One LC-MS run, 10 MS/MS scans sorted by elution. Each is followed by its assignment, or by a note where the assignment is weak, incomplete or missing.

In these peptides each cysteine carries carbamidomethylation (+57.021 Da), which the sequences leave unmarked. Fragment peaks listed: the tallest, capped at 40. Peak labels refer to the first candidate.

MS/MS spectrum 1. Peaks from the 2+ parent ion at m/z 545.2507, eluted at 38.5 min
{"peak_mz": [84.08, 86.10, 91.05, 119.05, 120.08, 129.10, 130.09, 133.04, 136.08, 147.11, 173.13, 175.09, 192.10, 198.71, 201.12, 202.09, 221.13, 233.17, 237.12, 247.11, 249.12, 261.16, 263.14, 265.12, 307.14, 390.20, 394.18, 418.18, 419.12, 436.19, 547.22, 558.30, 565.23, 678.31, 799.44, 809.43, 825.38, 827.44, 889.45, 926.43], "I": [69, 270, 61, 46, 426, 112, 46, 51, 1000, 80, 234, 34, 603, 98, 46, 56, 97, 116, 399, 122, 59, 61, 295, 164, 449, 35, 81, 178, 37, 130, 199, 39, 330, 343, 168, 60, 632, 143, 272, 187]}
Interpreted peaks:
| m/z | ion |
|---|---|
| 147.11 | y1 |
| 307.14 | y2 |
| 436.19 | y3 |
| 565.23 | y4 |
| 678.31 | y5 |
| 825.38 | y6 |
| 926.43 | y7 |
| 265.12 | b2 |
| 129.10 | y1-H2O |
| 130.09 | y1-NH3 |
| 418.18 | y3-H2O |
| 547.22 | y4-H2O |
| 247.11 | b2-H2O |
| 394.18 | b3-H2O |
| 237.12 | a2 |
| 221.13 | TF-CO internal |
| 233.17 | FI-CO internal |
| 249.12 | TF internal |
| 261.16 | FI internal |
| 390.20 | FIE internal |
| 419.12 | EEC internal |
| 84.08 | K-NH3 immonium |
| 86.10 | L/I immonium |
| 120.08 | F immonium |
| 133.04 | C(cam) immonium |
| 136.08 | Y immonium |
ID: YTFIEECK (99%)
Formula: C49H72N10O16S
Calculated monoisotopic mass: 1088.4848 Da
Species: Schistosoma mansoni
Precursor neutral mass: 1088.487 Da

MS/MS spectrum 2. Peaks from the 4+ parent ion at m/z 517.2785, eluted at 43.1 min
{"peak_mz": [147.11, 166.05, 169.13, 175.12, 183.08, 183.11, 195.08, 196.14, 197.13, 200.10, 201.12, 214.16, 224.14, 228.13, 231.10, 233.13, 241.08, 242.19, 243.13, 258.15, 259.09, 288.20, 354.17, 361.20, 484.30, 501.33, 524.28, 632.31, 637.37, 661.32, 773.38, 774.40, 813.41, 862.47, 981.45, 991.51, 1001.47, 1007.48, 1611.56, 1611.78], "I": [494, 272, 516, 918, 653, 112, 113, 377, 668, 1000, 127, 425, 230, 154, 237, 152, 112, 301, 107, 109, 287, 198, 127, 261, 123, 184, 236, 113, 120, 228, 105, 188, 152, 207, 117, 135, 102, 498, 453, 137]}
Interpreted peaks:
| m/z | ion |
|---|---|
| 175.12 | y1 |
| 501.33 | y4 |
| 813.41 | y13++ |
| 242.19 | b2 |
| 484.30 | y4-NH3 |
| 1001.47 | y8-NH3 |
ID: LKAQLEEVHEQMEGLRR (90%)
Formula: C87H148N28O28S
Calculated monoisotopic mass: 2065.0739 Da
Precursor neutral mass: 2065.085 Da

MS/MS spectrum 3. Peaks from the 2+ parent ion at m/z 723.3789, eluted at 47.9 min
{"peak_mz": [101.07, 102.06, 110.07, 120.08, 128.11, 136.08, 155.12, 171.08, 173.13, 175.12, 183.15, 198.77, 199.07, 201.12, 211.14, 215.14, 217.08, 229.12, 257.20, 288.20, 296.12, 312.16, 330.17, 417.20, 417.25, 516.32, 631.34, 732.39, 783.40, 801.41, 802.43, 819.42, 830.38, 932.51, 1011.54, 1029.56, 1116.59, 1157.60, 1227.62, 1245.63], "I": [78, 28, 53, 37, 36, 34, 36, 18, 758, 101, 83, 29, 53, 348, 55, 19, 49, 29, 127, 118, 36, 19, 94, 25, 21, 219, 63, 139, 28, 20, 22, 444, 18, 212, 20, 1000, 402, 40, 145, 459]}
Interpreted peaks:
| m/z | ion |
|---|---|
| 175.12 | y1 |
| 288.20 | y2 |
| 417.25 | y3 |
| 516.32 | y4 |
| 631.34 | y5 |
| 732.39 | y6 |
| 819.42 | y7 |
| 932.51 | y8 |
| 1029.56 | y9 |
| 1116.59 | y10 |
| 1245.63 | y11 |
| 201.12 | b2 |
| 330.17 | b3 |
| 417.20 | b4 |
| 801.41 | y7-H2O |
| 1011.54 | y9-H2O |
| 1227.62 | y11-H2O |
| 312.16 | b3-H2O |
| 173.13 | a2 |
| 183.15 | PL-CO internal |
| 199.07 | ES-H2O internal |
| 211.14 | PL internal |
| 217.08 | ES internal |
| 229.12 | VE internal |
| 102.06 | E immonium |
ID: TVESPLSTDVEIR (99%)
Formula: C61H104N16O24
Calculated monoisotopic mass: 1444.7409 Da
Species: Schistosoma mansoni
Precursor neutral mass: 1444.743 Da

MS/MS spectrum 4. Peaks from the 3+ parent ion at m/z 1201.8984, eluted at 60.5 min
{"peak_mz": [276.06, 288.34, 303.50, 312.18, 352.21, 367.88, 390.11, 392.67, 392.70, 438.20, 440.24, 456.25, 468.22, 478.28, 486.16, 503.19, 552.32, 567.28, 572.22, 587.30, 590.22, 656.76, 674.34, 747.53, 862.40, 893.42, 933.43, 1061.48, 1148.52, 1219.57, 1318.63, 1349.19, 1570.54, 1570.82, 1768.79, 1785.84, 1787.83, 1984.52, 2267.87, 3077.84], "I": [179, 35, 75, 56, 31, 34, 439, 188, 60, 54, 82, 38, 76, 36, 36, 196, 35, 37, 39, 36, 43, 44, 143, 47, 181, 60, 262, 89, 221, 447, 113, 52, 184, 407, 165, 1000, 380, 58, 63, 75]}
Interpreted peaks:
| m/z | ion |
|---|---|
| 312.18 | y2 |
| 440.24 | y4 |
| 587.30 | y5 |
| 674.34 | y6 |
| 862.40 | y8 |
| 933.43 | y9 |
| 1061.48 | y10 |
| 1148.52 | y11 |
| 1219.57 | y12 |
| 1318.63 | y13 |
| 1785.84 | y17 |
| 893.42 | y17++ |
| 276.06 | b2 |
| 390.11 | b3 |
| 503.19 | b4 |
| 590.22 | b5 |
| 1768.79 | y17-NH3 |
| 486.16 | b4-NH3 |
| 572.22 | b5-H2O |
| 468.22 | PQNQ internal |
ID: CDNLSADGASVIGLQM(ox)GLPQNQVASQAGMSFGAHR (90%)
Formula: C148H239N47O52S3
Calculated monoisotopic mass: 3602.6664 Da
Species: Schistosoma mansoni
Precursor neutral mass: 3602.673 Da

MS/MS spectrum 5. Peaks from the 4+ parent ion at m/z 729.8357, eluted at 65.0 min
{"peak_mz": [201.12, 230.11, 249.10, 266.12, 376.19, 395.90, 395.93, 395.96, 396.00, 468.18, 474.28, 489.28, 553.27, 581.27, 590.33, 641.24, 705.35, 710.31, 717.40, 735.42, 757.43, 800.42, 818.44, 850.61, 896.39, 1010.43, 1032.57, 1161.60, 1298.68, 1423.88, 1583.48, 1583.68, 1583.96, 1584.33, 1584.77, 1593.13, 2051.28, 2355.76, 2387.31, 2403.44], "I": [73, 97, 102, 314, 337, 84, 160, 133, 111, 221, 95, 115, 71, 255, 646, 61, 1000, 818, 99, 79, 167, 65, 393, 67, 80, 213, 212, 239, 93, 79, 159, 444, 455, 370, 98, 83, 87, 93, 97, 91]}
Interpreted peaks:
| m/z | ion |
|---|---|
| 376.19 | y3 |
| 489.28 | y4 |
| 590.33 | y5 |
| 705.35 | y6 |
| 818.44 | y7 |
| 1032.57 | y9 |
| 1161.60 | y10 |
| 1298.68 | y11 |
| 266.12 | b2 |
| 468.18 | b4 |
| 581.27 | b5 |
| 710.31 | b6 |
| 896.39 | b7 |
| 1010.43 | b8 |
| 800.42 | y7-H2O |
| 249.10 | b2-NH3 |
| 553.27 | a5 |
| 201.12 | LS internal |
ID: HQSDIEWNFSNMEHETIIDTLSNR (99%)
Formula: C124H186N36O44S
Calculated monoisotopic mass: 2915.3144 Da
Species: Schistosoma mansoni
Precursor neutral mass: 2915.314 Da

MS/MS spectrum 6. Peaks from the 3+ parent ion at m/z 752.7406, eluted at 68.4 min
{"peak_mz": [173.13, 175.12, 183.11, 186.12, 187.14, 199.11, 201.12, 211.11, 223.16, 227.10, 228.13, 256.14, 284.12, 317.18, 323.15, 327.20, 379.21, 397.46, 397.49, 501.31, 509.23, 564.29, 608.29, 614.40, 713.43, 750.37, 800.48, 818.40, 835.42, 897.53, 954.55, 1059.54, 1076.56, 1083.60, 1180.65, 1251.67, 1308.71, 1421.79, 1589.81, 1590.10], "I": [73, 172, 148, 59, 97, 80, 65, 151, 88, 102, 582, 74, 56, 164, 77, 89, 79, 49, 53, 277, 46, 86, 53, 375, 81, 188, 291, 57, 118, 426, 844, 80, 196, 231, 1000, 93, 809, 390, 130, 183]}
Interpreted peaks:
| m/z | ion |
|---|---|
| 175.12 | y1 |
| 501.31 | y4 |
| 614.40 | y5 |
| 800.48 | y6 |
| 897.53 | y7 |
| 954.55 | y8 |
| 1083.60 | y9 |
| 1180.65 | y10 |
| 1308.71 | y12 |
| 1421.79 | y13 |
| 228.13 | b2 |
| 327.20 | b3 |
| 835.42 | b7 |
| 1076.56 | b10 |
| 211.11 | b2-NH3 |
| 818.40 | b7-NH3 |
| 1059.54 | b10-NH3 |
| 199.11 | PE-CO internal |
| 227.10 | PE internal |
| 284.12 | PEG internal |
| 323.15 | NAH internal |
| 379.21 | AHLG internal |
| 509.23 | WNAH internal |
ID: INVWNAHLGAPEGPWINVIR (99%)
Formula: C105H158N30O26
Calculated monoisotopic mass: 2255.1964 Da
Precursor neutral mass: 2255.200 Da

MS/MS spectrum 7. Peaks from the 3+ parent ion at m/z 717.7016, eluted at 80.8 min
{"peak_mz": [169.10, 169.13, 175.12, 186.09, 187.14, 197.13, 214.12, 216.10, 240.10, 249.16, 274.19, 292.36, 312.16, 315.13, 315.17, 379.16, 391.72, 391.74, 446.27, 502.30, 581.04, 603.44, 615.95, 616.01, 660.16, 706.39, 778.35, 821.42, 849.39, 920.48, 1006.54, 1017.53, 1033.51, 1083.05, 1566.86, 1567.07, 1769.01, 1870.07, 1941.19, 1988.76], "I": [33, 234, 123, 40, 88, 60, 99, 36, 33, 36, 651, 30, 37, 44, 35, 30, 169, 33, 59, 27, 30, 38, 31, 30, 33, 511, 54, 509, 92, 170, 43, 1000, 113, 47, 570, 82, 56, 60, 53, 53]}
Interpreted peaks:
| m/z | ion |
|---|---|
| 175.12 | y1 |
| 274.19 | y2 |
| 502.30 | y4 |
| 706.39 | y6 |
| 821.42 | y7 |
| 920.48 | y8 |
| 1017.53 | y9 |
| 214.12 | b3 |
| 169.13 | PV-CO internal |
| 186.09 | AN internal |
| 197.13 | PV internal |
| 216.10 | SQ internal |
| 312.16 | PVD internal |
| 379.16 | SQY internal |
ID: GGVMSQYLANLPVDGFIDVR (90%)
Formula: C96H151N25O29S
Calculated monoisotopic mass: 2150.0830 Da
Species: Schistosoma mansoni
Precursor neutral mass: 2150.083 Da

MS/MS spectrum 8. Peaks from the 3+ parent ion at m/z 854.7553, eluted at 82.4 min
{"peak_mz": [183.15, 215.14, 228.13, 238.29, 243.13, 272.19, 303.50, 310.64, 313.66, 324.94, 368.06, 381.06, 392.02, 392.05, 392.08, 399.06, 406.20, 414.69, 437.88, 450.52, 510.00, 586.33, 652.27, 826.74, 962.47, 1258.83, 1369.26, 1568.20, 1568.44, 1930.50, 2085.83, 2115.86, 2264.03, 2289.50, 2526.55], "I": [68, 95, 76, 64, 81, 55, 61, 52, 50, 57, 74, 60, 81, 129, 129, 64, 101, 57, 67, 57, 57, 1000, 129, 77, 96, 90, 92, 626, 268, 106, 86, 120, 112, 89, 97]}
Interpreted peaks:
| m/z | ion |
|---|---|
| 586.33 | y5 |
| 962.47 | y8 |
| 243.13 | b2 |
| 406.20 | b3 |
| 215.14 | a2 |
ID: ELYLAPPWSDSIIDFNDPSINR (60%)
Precursor neutral mass: 2561.244 Da

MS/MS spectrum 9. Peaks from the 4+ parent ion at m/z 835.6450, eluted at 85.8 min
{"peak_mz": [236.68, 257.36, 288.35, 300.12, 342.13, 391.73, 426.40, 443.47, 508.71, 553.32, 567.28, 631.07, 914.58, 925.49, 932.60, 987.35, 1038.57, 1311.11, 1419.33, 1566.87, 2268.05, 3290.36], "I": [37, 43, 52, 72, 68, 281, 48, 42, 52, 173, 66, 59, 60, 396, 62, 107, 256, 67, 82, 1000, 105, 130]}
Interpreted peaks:
| m/z | ion |
|---|---|
| 553.32 | y4 |
| 925.49 | y8 |
| 1038.57 | y9 |
| 987.35 | b10 |
| 300.12 | SDP internal |
| 342.13 | PDE internal |
| 567.28 | PSDPGL internal |
ID: DTDSDPSDPGLPDEYQLEDLVLGISDHIQR (60%)
Precursor neutral mass: 3338.551 Da

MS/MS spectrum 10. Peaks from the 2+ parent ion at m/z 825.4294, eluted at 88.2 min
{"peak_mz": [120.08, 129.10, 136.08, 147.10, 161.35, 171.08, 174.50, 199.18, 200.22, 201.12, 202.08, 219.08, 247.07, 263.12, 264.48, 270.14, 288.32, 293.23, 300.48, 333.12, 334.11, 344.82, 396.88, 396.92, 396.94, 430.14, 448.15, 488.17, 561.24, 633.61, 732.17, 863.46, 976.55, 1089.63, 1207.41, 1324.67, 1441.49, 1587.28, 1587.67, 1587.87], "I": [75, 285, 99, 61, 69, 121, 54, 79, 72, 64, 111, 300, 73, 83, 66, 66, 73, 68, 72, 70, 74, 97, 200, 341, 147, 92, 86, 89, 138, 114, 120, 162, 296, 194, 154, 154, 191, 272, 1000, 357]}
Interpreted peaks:
| m/z | ion |
|---|---|
| 863.46 | y7 |
| 976.55 | y8 |
| 1089.63 | y9 |
| 247.07 | b2 |
| 334.11 | b3 |
| 448.15 | b4 |
| 561.24 | b5 |
| 129.10 | y1-H2O |
| 430.14 | b4-H2O |
| 219.08 | a2 |
| 120.08 | F immonium |
ID: DMSNIIIDFQNLVK (90%)
Formula: C73H120N18O23S
Calculated monoisotopic mass: 1648.8494 Da
Precursor neutral mass: 1648.844 Da

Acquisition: Sampled organism(s): Schistosoma mansoni. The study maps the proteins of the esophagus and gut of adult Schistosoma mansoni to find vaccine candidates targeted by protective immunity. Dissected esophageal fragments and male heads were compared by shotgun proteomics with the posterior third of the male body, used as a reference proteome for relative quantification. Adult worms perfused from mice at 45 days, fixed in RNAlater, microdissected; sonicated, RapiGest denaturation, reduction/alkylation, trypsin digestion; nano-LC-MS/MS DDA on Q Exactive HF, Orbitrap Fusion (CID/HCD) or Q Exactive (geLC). Recorded for this sample: material: esophageal fragment; time: adult, 45 days after mouse infection. Digestion enzyme: trypsin.